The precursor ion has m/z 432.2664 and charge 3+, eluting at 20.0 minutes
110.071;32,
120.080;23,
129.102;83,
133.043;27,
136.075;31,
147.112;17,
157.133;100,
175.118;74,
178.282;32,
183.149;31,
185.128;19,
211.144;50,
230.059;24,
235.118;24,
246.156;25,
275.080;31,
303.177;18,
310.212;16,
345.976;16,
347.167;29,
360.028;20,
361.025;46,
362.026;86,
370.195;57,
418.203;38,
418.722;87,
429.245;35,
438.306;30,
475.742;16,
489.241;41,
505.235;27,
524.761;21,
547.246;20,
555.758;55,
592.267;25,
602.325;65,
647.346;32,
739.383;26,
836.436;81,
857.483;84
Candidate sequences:
1) KPIVPLDTQKR 90%
Precursor mass error: +0.4 ppm
Source protein: M-phase inducer phosphatase 3 (CDC25C, P30307)
Species: Homo sapiens
Precursor neutral mass: 1293.777 Da
Annotated peaks: y1 175.118, b4-NH3(2+) 211.144, y7(2+) 429.245, b4 438.306, y5 647.346, y7 857.483

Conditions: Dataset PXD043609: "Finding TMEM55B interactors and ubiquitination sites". Sample organism: Homo sapiens. Sample conditions: strain: U2OS; material: cells; genotype: overexpression of TMEM55B-GFP; extract: GFP immunoprecipitation, gel bands. The protease here was trypsin. Fragmentation: HCD; instrument: Orbitrap Fusion Lumos.